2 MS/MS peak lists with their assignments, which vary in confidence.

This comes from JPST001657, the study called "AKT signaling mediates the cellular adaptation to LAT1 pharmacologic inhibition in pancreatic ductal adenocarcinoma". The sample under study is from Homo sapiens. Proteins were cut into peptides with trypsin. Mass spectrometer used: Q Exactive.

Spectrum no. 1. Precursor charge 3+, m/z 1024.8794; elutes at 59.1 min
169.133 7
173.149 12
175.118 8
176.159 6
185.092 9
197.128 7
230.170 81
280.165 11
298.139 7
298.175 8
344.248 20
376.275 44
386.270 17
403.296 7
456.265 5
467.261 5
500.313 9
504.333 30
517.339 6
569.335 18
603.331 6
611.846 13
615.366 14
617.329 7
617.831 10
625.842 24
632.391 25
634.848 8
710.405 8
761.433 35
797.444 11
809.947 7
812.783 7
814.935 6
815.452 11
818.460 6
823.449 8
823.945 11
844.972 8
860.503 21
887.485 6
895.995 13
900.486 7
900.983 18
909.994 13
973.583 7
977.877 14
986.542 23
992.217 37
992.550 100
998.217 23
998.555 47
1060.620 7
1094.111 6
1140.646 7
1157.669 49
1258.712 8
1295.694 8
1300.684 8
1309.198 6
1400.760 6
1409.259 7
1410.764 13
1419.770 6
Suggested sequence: [+229.1629]-RNSVERPAEPVAGAAT[+79.9663]PSLVEQQK[+229.1629]
Certainty: 50%
Runners-up: [+229.1629]-RNS[+79.9663]VERPAEPVAGAATPSLVEQQK[+229.1629] [45%]
Positional isomers that this scan does not fully resolve.
Measured neutral mass: 3071.616 Da
Explained peaks (first sequence): y1 376.275 | y2 504.333 | y3 632.391 | y4 761.433 | y5 860.503 | y6 973.583 | y7 1060.620 | y8 1157.669 | b1 386.270 | b2 500.313 | b5 815.452 | b9++ 634.848 | y3-NH3 615.366 | y8-NH3 1140.646 | b3-H2O 569.335 | b5-H2O 797.444 | b9-H2O++ 625.842 | b14-H2O++ 823.449 | b14-NH3++ 823.945 | parent-H3PO4+++ 992.217 | PSL-H2O internal 280.165 | PAE internal 298.139 | PSL internal 298.175 | PVAGAA internal 467.261 | intact tag 230.170 | parent-H3PO4+++ iso1 992.550

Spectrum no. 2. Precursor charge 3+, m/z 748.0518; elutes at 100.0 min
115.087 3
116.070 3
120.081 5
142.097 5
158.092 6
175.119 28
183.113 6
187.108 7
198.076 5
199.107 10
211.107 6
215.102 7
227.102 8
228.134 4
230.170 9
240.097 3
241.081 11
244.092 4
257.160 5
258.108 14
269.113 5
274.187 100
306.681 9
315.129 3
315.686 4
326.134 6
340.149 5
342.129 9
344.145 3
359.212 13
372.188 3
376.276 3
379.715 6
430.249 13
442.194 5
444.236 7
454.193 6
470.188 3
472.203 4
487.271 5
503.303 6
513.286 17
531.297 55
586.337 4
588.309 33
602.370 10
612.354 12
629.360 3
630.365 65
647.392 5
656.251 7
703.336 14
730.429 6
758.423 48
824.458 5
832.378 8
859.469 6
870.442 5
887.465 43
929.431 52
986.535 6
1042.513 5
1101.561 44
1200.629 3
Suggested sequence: [+229.1629]-EATVQEVDVIPEDGAADVR
Certainty: 50%
Runners-up: [+229.1629]-EATVQEVDVIPEDAGADVR [50%]
The order of two neighbouring residues is in doubt.
Measured neutral mass: 2241.134 Da
Explained peaks (first sequence): y1 175.119 | y2 274.187 | y6 588.309 | y7 703.336 | y8 832.378 | y9 929.431 | y10 1042.513 | b1 359.212 | b2 430.249 | b3 531.297 | b4 630.365 | b5 758.423 | b6 887.465 | b7 986.535 | b8 1101.561 | b9 1200.629 | y1-NH3 158.092 | y2-NH3 257.160 | y3-NH3 372.188 | b3-H2O 513.286 | b4-H2O 612.354 | b6-NH3 870.442 | a3 503.303 | a4 602.370 | a5 730.429 | a6 859.469 | VD-CO internal 187.108 | PE-CO internal 199.107 | VD internal 215.102 | PE internal 227.102 | VQ internal 228.134 | QE-H2O internal 240.097 | DGA internal 244.092 | QE internal 258.108 | DGAA internal 315.129 | EVD-H2O internal 326.134 | PED internal 342.129 | EVD internal 344.145 | PEDGA internal 470.188 | QEVD internal 472.203 | intact tag 230.170